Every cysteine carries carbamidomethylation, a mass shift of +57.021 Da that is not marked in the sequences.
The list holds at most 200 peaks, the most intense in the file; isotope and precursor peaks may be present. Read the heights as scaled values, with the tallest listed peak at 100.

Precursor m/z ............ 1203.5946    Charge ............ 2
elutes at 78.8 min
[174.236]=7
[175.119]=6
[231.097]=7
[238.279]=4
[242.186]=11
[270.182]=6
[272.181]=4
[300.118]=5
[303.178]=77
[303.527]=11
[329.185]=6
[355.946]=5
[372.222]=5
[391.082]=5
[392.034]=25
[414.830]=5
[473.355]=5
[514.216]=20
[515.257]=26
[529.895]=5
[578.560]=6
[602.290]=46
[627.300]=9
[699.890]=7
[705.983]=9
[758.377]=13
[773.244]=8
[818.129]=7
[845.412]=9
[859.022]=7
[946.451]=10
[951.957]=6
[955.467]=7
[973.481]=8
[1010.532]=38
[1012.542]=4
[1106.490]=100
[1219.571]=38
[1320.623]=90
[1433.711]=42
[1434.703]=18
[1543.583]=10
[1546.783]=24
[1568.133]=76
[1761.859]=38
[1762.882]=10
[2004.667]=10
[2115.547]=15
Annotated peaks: 175.119 y1+, 303.178 y2+, 515.257 y4+, 602.290 y5+, 758.377 y7+, 845.412 y8+, 946.451 y9+, 1106.490 y10+, 1219.571 y11+, 1320.623 y12+, 1433.711 y13+, 1546.783 y14+, 973.481 b9+, 514.216 b5-H2O+, 627.300 b6-H2O+, 955.467 b9-H2O+, 231.097 int(TE), 300.118 int(SPD), 1434.703 y13+ isotope
Match: DVTESISQLLTICTSGVSPDQR
Conf.: almost certain
PTMs: only the fixed ones; Theoretical neutral mass: 2405.1744 Da; Cleavages seen: 12 of 21; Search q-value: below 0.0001; Measured neutral mass: 2405.175 Da; Order taken from the database: D1-Q8, G16-V17, P19-D20

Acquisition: The sample under study is from Schistosoma mansoni. Conditions of this sample: material: esophageal fragment; time: adult, 45 days after mouse infection. The peptides come from proteins digested with trypsin.